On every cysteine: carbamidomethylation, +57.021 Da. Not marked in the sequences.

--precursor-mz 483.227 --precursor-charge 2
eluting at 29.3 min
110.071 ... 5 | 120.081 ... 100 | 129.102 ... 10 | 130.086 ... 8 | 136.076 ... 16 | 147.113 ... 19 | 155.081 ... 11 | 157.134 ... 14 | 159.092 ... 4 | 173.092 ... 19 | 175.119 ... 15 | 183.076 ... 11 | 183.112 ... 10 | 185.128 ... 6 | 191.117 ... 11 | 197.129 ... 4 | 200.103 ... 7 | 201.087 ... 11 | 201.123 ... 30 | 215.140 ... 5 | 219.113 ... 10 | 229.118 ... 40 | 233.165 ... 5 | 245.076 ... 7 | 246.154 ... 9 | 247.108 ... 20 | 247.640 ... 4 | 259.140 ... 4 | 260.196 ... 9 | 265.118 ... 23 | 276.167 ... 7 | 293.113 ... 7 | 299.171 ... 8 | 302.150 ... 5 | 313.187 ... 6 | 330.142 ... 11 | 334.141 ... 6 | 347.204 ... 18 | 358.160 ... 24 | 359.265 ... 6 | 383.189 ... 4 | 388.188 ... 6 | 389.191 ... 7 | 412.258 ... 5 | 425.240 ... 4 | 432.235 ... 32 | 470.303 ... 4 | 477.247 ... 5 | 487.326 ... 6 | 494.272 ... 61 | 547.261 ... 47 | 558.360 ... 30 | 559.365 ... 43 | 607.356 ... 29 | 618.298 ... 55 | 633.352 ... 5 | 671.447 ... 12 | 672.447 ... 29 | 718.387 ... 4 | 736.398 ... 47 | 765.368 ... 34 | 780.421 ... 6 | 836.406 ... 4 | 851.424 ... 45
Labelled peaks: 120.081 = Imm-F, 159.092 = Imm-W, 173.092 = a(2), 175.119 = y(1), 183.076 = b(2)-H2O, 201.087 = b(2), 246.154 = y(2), 330.142 = b(3)-H2O, 334.141 = int. FAD, 383.189 = y(6) 2+, 432.235 = y(3), 547.261 = y(4), 618.298 = y(5), 765.368 = y(6), 836.406 = y(7)
Shortlist: {"EAFADWAR": "99%"}
Formula: C44H60N12O13 | Monoisotopic mass: 964.4403 Da | Explained intensity: 34% | Backbone bonds with an ion: 7 of 7 | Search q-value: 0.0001 | Neutral mass: 964.439 Da
Likely also present: EYIAQVLK (2+), giving 147.113 = y(1), 260.196 = y(2), 293.113 = b(2), 359.265 = y(3), 487.326 = y(4), 558.360 = y(5), 671.447 = y(6)

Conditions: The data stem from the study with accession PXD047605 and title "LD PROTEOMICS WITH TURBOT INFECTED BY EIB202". The sample was obtained from Scophthalmus maximus. Turbot were injected intraperitoneally with PBS, live Edwardsiella piscicida EIB202, or inactivated EIB202 to test how immune stimulation changes the liver lipid droplet proteome. Liver lipid droplets were isolated 48 hours after injection and analysed by label-free quantitative proteomics. Recorded for this sample: material: liver lipid droplets; time: 48 hours post-injection; treatment: PBS injection (control). The protease here was trypsin. Fragmentation: HCD; instrument: Q Exactive HF.